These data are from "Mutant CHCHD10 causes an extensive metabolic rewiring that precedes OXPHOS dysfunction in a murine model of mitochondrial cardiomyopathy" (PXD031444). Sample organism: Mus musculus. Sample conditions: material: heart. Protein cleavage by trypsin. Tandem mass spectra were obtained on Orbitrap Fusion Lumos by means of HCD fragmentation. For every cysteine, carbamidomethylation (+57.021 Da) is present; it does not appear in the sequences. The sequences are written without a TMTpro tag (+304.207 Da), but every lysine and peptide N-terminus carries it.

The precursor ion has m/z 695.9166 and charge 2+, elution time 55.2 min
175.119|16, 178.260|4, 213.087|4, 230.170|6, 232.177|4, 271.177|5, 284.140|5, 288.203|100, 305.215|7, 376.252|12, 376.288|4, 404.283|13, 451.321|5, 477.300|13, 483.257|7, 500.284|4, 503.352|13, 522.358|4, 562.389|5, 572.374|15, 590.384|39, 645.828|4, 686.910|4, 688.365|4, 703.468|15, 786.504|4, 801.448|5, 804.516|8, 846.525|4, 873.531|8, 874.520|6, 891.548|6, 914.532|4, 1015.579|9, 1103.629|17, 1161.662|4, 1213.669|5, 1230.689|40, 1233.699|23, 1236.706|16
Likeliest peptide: ATILTSPDLR
Confidence: 99%
Modifications: only the fixed ones; Chemical formula: C55[13C]7H108N14[15N]2O19; Precursor mass error: +2.5 ppm; Intensity explained: 66%; Cleavages seen: 8 of 9; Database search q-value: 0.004; From protein: Aspartate aminotransferase, mitochondrial (Got2, P05202); Protein positions: 328-337; Termini: one end was not made by the enzyme; Stretches of unproven order: P7-D8
Peak labels:
175.119|16 [y1], 178.260|4 [unknown], 213.087|4 [internal PD], 230.170|6 [unknown], 232.177|4 [unknown], 271.177|5 [y2-NH3], 284.140|5 [unknown], 288.203|100 [y2], 305.215|7 [cleaved tag], 376.252|12 [b1], 376.288|4 [unknown], 404.283|13 [unknown], 451.321|5 [unknown], 477.300|13 [b2], 483.257|7 [y4-NH3], 500.284|4 [y4], 503.352|13 [unknown], 522.358|4 [unknown], 562.389|5 [a3], 572.374|15 [b3-H2O], 590.384|39 [b3], 645.828|4 [unknown], 686.910|4 [parent-H2O 2+], 688.365|4 [y6], 703.468|15 [b4], 786.504|4 [b5-H2O], 801.448|5 [y7], 804.516|8 [b5], 846.525|4 [unknown], 873.531|8 [b6-H2O], 874.520|6 [unknown], 891.548|6 [b6], 914.532|4 [y8], 1015.579|9 [y9], 1103.629|17 [b8], 1161.662|4 [unknown], 1213.669|5 [unknown], 1230.689|40 [unknown], 1233.699|23 [unknown], 1236.706|16 [unknown]